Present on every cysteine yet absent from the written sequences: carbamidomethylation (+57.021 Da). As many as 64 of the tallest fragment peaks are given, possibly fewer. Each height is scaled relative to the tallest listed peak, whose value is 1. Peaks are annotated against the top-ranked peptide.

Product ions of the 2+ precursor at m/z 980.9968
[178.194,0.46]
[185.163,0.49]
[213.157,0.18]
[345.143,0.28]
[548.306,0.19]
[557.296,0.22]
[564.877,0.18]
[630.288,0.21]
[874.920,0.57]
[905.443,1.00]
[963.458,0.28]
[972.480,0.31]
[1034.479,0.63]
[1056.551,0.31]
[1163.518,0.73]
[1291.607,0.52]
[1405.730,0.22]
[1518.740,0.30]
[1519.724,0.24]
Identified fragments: 548.306 y5, 905.443 y8 +PME, 1034.479 y9 +E, 1163.518 y10 +E, 1291.607 y11 +K, 1518.740 y13 +NL, 874.920 y15 2+ +TE, 213.157 b2 +LV, 557.296 b5 +TEN, 1056.551 b9, 185.163 a2, 972.480 precursor-NH3 2+, 630.288 int. PMESGK
Matches:
1) LVTENLKEEPMESGKEK [confident, 99%]
Elemental formula: C83H141N21O31S
Calculated mass: 1959.9823 Da
Intensity explained: 77%
Backbone bonds with an ion: 8 of 16
Measured neutral mass: 1959.979 Da
Order not fixed by the main ion series: L1-V2, T3-E4, P10-E12, S13-K17

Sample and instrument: Sample species: Homo sapiens. Experimental condition: material: retinal pigment epithelium, organelle-enriched fraction; clinical group: no AMD (Minnesota Grading System stage 1). The digest was prepared with trypsin. Instrument = Orbitrap Fusion Lumos.